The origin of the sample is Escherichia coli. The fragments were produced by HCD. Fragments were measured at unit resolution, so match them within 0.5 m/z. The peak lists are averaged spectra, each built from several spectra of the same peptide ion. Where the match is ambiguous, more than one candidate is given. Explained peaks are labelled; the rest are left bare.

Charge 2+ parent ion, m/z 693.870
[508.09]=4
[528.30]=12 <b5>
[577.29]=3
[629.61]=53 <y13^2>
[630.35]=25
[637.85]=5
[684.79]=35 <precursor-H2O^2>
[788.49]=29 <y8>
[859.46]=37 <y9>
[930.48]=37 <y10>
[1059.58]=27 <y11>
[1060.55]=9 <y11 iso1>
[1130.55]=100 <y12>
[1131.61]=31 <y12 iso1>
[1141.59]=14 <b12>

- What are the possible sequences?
  KKAEAAEAAAAEAR
Probability correct: 0.99
Next best: none

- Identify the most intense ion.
  The ion at m/z 1130.55 is y12, corresponding to the last 12 residues (AEAAEAAAAEAR), charge 1+.